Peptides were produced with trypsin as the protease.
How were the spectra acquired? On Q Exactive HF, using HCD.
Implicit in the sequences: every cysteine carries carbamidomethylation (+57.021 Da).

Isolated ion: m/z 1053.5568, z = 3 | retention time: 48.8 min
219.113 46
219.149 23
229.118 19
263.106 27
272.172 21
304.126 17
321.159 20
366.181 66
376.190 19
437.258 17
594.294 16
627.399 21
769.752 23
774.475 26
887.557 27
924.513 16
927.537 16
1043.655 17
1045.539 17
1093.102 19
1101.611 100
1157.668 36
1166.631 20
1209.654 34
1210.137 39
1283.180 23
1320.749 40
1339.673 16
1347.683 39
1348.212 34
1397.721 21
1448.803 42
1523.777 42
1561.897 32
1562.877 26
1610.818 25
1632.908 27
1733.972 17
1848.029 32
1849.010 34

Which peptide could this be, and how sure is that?
FAFVEFSEPSAVNTALQYNGVIFGGRPLK
Estimated confidence: very likely
Other candidates: -

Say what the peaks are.
y6 (627.399); y7 (774.475); y8 (887.557); y10 (1043.655); y11 (1157.668); y12 (1320.749); y13 (1448.803); y14 (1561.897); y15 (1632.908); y16 (1733.972); y17 (1848.029); y17(2+) (924.513); y21(2+) (1101.611); y23(2+) (1209.654); y24(2+) (1283.180); y25(2+) (1347.683); b2 (219.113); b3 (366.181); b5 (594.294); y21-NH3(2+) (1093.102); internal VE (229.118); internal FVE (376.190)

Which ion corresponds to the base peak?
At m/z 1101.611 the ion is y21(2+), which denotes the last 21 residues (PSAVNTALQYNGVIFGGRPLK), charge 2+.

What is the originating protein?
RRM domain-containing protein (pdam_00022405, A0A3M6UGC4, Pocillopora damicornis), residues 215 to 243 (not unique: other genes encoding it, 1).

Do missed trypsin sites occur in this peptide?
It has none.

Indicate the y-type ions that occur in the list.
y6, y7, y8, y10, y11, y12, y13, y14, y15, y16, y17, y21, y23, y24 and y25.